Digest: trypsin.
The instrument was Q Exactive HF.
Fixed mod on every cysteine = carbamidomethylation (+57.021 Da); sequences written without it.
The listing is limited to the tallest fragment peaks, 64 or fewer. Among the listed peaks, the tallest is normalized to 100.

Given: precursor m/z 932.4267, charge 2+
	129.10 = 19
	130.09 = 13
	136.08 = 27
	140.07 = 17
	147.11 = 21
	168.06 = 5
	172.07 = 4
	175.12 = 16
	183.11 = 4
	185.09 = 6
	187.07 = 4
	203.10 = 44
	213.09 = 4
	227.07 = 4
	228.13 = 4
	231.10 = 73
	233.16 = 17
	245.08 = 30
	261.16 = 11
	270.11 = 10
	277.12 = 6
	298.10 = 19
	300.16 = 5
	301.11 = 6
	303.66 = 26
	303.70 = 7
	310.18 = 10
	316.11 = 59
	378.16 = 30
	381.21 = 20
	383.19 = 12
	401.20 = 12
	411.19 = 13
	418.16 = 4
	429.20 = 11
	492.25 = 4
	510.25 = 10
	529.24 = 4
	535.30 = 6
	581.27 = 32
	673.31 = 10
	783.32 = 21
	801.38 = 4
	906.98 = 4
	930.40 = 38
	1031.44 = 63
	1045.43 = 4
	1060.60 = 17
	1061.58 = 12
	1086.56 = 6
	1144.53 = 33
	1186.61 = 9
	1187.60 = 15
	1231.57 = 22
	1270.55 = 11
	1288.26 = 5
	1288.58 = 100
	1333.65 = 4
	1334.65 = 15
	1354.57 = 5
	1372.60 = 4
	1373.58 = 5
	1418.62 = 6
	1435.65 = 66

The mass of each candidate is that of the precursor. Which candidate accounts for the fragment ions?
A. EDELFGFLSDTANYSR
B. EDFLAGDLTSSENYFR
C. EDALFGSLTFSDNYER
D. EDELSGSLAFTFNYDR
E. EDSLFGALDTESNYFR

Result: C, EDALFGSLTFSDNYER.

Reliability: very high
Assignments: 175.12 [y1]; 581.27 [y4]; 783.32 [y6]; 930.40 [y7]; 1031.44 [y8]; 1144.53 [y9]; 1231.57 [y10]; 1288.58 [y11]; 1435.65 [y12]; 245.08 [b2]; 316.11 [b3]; 429.20 [b4]; 1418.62 [y12-NH3]; 801.38 [y14-H2O^2]; 227.07 [b2-H2O]; 298.10 [b3-H2O]; 411.19 [b4-H2O]; 401.20 [a4]; 187.07 [internal DA]; 233.16 [internal LF-CO]; 261.16 [internal LF]; 300.16 [internal DAL]; 136.08 [imm Y]